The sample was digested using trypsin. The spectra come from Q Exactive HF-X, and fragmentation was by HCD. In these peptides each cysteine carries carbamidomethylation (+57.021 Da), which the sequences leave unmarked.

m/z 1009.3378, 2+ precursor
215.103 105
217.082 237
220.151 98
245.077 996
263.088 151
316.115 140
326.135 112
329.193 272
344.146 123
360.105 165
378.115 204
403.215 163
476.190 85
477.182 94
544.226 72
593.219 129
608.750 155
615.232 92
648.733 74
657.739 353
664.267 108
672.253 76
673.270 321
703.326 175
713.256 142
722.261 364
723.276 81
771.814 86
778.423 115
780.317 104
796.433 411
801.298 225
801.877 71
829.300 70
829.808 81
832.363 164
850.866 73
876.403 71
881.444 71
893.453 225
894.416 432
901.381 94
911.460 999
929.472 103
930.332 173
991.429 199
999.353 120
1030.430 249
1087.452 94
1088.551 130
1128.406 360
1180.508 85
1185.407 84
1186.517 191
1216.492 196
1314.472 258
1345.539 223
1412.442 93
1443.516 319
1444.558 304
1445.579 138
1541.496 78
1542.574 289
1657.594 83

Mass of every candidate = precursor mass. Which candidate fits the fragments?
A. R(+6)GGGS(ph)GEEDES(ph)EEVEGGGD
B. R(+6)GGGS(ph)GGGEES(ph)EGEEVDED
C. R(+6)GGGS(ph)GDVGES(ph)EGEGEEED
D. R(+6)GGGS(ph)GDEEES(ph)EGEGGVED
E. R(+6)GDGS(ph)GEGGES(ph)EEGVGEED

(B)

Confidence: confident, 99%
Fragment assignments: {"215.103": "internal VD", "220.151": "b2", "245.077": "y2-H2O", "263.088": "y2", "316.115": "internal GEE", "326.135": "internal EVD-H2O", "344.146": "internal EVD", "360.105": "y3-H2O", "378.115": "y3", "403.215": "b5-H3PO4", "477.182": "y4", "593.219": "b13-H3PO4^2+", "615.232": "b7", "657.739": "b14-H3PO4^2+", "672.253": "b8", "703.326": "b9-H3PO4", "722.261": "b15-H3PO4^2+", "801.298": "b9", "829.300": "b17-H3PO4^2+", "829.808": "b17-H3PO4^2+ isotope", "832.363": "b10-H3PO4", "930.332": "b10", "999.353": "b11-H3PO4", "1128.406": "b12-H3PO4", "1185.407": "b13-H3PO4", "1314.472": "b14-H3PO4", "1412.442": "b14", "1443.516": "b15-H3PO4", "1541.496": "b15", "1542.574": "b16-H3PO4", "1657.594": "b17-H3PO4"}